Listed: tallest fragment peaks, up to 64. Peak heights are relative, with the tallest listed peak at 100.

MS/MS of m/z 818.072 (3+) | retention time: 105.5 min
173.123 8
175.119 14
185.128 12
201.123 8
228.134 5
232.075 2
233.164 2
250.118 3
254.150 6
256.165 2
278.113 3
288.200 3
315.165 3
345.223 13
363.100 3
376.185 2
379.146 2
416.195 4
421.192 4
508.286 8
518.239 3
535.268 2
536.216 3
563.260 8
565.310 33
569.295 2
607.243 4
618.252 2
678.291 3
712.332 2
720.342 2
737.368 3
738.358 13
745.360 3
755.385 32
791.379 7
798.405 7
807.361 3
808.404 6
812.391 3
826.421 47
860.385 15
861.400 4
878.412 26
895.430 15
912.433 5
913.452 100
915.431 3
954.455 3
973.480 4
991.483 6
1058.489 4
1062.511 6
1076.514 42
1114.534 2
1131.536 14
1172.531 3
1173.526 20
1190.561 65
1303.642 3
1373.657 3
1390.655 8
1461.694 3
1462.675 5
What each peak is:
ion	m/z
y(1)	175.12
b(2)	185.13
internal SL	201.12
internal LN	228.13
internal AC(cam)	232.08
internal NY-CO	250.12
b(3)	256.17
internal NY	278.11
y(2)	288.20
internal SLN	315.17
y(3)	345.22
internal FLD	376.19
internal AC(cam)F	379.15
b(4)	416.20
internal C(cam)FL	421.19
y(4)	508.29
a(5)	535.27
internal C(cam)FLD	536.22
b(5)	563.26
y(5)	565.31
y(6)-NH3	738.36
y(6)	755.39
b(7)	791.38
precursor-NH3+++	812.39
y(7)	826.42
b(8)-H2O	860.39
b(8)	878.41
y(8)-H2O	895.43
y(8)	913.45
b(9)-H2O	973.48
b(9)	991.48
y(9)-H2O	1058.49
b(10)	1062.51
y(9)	1076.51
b(11)-H2O	1131.54
y(10)-H2O	1172.53
y(10)-NH3	1173.53
y(10)	1190.56
y(11)	1303.64
y(12)-NH3	1373.66
y(12)	1390.66
y(13)	1461.69
Ranking:
1. LAAC(cam)FLDSLASLNYSAW(kyn)GYGLR, 90%
Formula: C111H166N28O33S; Calculated mass: 2451.1893 Da; Share of listed intensity explained: 88%; From protein: Alpha-1,4 glucan phosphorylase (SMACR_09126, A0A8S8ZGG3); Position in protein: 192-213; Neutral mass: 2451.194 Da; Residues the ladder does not order: L1-A2, L6-D7

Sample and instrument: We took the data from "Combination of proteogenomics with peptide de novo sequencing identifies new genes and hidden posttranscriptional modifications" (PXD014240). The specimen is from Sordaria macrospora. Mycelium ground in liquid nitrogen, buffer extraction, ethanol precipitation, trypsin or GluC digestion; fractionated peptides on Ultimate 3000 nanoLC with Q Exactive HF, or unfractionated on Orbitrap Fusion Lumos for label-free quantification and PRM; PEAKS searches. Protein digestion was performed with trypsin.